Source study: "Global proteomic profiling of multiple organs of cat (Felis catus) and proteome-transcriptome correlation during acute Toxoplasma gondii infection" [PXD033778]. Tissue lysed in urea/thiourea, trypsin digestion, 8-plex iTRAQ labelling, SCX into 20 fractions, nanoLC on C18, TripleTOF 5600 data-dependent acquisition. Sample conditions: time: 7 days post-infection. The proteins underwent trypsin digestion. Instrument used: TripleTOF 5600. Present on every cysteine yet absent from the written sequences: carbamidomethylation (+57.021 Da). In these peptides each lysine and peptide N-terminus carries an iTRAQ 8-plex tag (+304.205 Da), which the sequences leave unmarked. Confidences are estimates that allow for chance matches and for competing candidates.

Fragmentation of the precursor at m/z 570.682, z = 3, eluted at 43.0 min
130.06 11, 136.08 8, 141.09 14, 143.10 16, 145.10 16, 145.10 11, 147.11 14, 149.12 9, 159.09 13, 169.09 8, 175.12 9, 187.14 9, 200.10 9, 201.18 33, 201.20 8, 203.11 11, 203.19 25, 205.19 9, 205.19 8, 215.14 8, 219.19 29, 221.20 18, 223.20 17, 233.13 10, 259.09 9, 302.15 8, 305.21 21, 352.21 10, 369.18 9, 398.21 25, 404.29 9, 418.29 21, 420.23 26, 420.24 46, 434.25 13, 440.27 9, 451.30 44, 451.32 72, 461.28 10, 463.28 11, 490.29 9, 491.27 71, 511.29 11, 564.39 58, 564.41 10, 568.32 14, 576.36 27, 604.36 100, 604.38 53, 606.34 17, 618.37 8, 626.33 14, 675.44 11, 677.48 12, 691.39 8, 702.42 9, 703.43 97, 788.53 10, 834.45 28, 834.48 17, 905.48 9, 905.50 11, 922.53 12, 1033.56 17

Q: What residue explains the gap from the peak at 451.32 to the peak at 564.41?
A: The distance between the peaks is 113.09, which fits the residue mass of leucine or isoleucine (L/I), 113.08.

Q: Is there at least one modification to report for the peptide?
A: No.

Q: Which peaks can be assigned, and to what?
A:
- 451.32: y1
- 564.41: y2
- 677.48: y3
- 420.24: b1
- 491.27: b2
- 604.36: b3
- 703.43: b4
- 834.48: b5
- 905.50: b6
- 1033.56: b7
- 788.53: y4-NH3
- 463.28: a2
- 576.36: a3
- 302.15: int. VMA

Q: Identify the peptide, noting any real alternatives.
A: DALVMAQILK
ID confidence: very high, 99%
Also possible: none in contention

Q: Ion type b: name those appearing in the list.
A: b1, b2, b3, b4, b5, b6 and b7.

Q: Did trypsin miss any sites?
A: Missed cleavages: none.

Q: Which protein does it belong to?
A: TATA-box binding protein associated factor 9b (TAF9B, A0ABI7VS85), residues 62 to 71.